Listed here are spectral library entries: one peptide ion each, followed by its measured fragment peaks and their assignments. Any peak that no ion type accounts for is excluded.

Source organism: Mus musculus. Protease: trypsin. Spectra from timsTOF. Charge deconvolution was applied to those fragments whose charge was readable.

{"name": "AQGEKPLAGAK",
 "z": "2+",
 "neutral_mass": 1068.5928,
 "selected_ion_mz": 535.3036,
 "masses": [84.045, 84.082, 86.097, 101.071, 102.056, 129.103, 130.087, 147.113, 172.108, 183.077, 200.103, 201.124, 218.150, 257.124, 258.146, 275.172, 346.209, 358.171, 369.138, 386.164, 490.780, 556.346, 684.439, 724.397, 813.480, 852.487, 870.507, 981.541, 998.568, 1069.606],
 "heights": [74, 42, 42, 4, 11, 68, 26, 41, 4, 37, 49, 4, 7, 9, 2, 10, 12, 4, 2, 2, 11, 52, 16, 7, 3, 3, 100, 31, 11, 67],
 "label": ["immonium E-H2O", "immonium K-NH3", "immonium L/I", "immonium Q", "immonium E", "y1-H2O", "y1-NH3", "y1", "a2", "b2-NH3", "b2", "y2-NH3", "y2", "b3", "y3-NH3", "y3", "y4", "a4", "b4-NH3", "b4", "y10-H2O++", "y6", "y7", "b7", "y8", "y9-H2O", "y9", "y10-NH3", "y10", "prec"]}
Estimated probability: 99%

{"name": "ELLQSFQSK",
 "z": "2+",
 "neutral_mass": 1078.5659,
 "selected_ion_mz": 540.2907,
 "masses": [84.045, 84.082, 86.097, 101.072, 102.055, 120.081, 129.103, 130.087, 147.113, 198.088, 199.181, 215.139, 216.099, 225.124, 227.176, 234.145, 235.109, 242.150, 243.134, 276.135, 338.209, 344.193, 345.179, 362.207, 363.167, 509.272, 596.305, 706.350, 707.339, 724.363, 837.446],
 "heights": [13, 16, 100, 16, 7, 17, 22, 8, 11, 2, 4, 24, 3, 5, 1, 9, 1, 6, 11, 2, 2, 3, 3, 3, 2, 4, 18, 5, 9, 9, 8],
 "label": ["immonium E-H2O", "immonium K-NH3", "immonium L/I", "immonium Q", "a1", "immonium F", "y1-H2O", "y1-NH3", "y1", "internal QS-H2O", "internal LL-CO", "a2", "internal QS", "b2-H2O", "internal LL", "y2", "internal SF", "internal LQ", "b2", "internal FQ", "b3-H2O", "y3-H2O", "y3-NH3", "y3", "internal QSF", "y4", "y5", "y6-H2O", "y6-NH3", "y6", "y7"]}
Estimated probability: 99%